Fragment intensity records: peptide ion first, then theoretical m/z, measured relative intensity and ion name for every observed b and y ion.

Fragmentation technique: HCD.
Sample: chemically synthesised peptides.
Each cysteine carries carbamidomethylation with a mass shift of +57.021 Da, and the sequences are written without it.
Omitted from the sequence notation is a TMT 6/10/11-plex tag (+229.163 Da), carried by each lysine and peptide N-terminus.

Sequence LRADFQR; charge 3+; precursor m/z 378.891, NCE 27
(175.119 | 20.0) = y1
(225.627 | 2.0) = y3++
(250.181 | 10.0) = b2++
(285.700 | 2.0) = b3++
(303.178 | 8.0) = y2
(343.213 | 100.0) = b4++
(343.254 | 6.0) = b1
(396.709 | 2.0) = y6++
(416.748 | 16.0) = b5++
(450.246 | 43.0) = y3
(480.777 | 23.0) = b6++
(565.273 | 7.0) = y4
(636.310 | 5.0) = y5

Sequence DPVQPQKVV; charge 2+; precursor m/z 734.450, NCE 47
(345.197 | 100.0) = b1
(442.250 | 20.0) = b2
(541.318 | 18.0) = b3
(574.413 | 9.0) = y3
(626.377 | 1.0) = b7++
(669.377 | 12.0) = b4
(702.471 | 3.0) = y4
(799.524 | 15.0) = y5

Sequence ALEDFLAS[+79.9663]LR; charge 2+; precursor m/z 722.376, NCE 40
(175.119 | 45.0) = y1
(288.203 | 24.0) = y2
(301.207 | 35.0) = b1
(414.291 | 20.0) = b2
(543.334 | 15.0) = b3
(658.361 | 100.0) = b4
(805.429 | 50.0) = b5
(918.513 | 29.0) = b6
(989.551 | 5.0) = b7

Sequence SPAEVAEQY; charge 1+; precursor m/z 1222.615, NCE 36
(182.081 | 1.0) = y1
(310.140 | 2.0) = y2
(317.202 | 44.0) = b1
(414.255 | 2.0) = b2
(485.292 | 20.0) = b3
(614.335 | 100.0) = b4
(713.403 | 38.0) = b5
(784.440 | 23.0) = b6
(913.483 | 16.0) = b7
(1041.541 | 4.0) = b8

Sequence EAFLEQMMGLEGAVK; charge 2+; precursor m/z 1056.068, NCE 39
(359.213 | 73.0) = b1
(376.276 | 100.0) = y1
(430.250 | 81.0) = b2
(475.344 | 37.0) = y2
(546.381 | 15.0) = y3
(577.318 | 92.0) = b3
(603.403 | 51.0) = y4
(690.402 | 44.0) = b4
(732.445 | 21.0) = y5
(819.445 | 44.0) = b5
(845.529 | 8.0) = y6
(902.551 | 27.0) = y7
(947.504 | 40.0) = b6
(1033.591 | 16.0) = y8
(1078.544 | 18.0) = b7
(1164.632 | 10.0) = y9
(1209.584 | 8.0) = b8
(1266.606 | 10.0) = b9
(1292.690 | 6.0) = y10
(1379.690 | 4.0) = b10
(1421.733 | 5.0) = y11
(1508.733 | 3.0) = b11
(1534.817 | 3.0) = y12
(1565.754 | 2.0) = b12
(1636.791 | 1.0) = b13

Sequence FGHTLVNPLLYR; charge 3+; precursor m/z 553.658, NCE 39
(175.119 | 18.4) = y1
(286.163 | 73.5) = b3++
(331.205 | 10.2) = y5++
(336.687 | 100.0) = b4++
(338.182 | 9.2) = y2
(377.239 | 6.1) = b1
(393.229 | 16.3) = b5++
(434.260 | 35.7) = b2
(442.763 | 5.1) = b6++
(451.266 | 17.3) = y3
(499.785 | 6.1) = b7++
(548.311 | 2.0) = b8++
(564.350 | 12.2) = y4
(571.319 | 33.7) = b3
(661.403 | 65.3) = y5
(672.367 | 14.3) = b4
(775.446 | 41.8) = y6
(785.451 | 5.1) = b5
(874.515 | 26.5) = y7
(884.519 | 3.1) = b6
(987.599 | 7.1) = y8
(998.562 | 2.0) = b7
(1088.646 | 2.0) = y9

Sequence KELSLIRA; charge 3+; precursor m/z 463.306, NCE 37
(246.156 | 5.0) = y2
(294.218 | 9.0) = b1++
(358.739 | 33.0) = b2++
(359.240 | 16.0) = y3
(415.281 | 18.0) = b3++
(458.797 | 100.0) = b4++
(472.324 | 7.0) = y4
(515.339 | 83.0) = b5++
(559.356 | 20.0) = y5
(571.881 | 24.0) = b6++
(672.440 | 17.0) = y6
(801.483 | 10.0) = y7
(916.587 | 2.0) = b4
(1029.671 | 2.0) = b5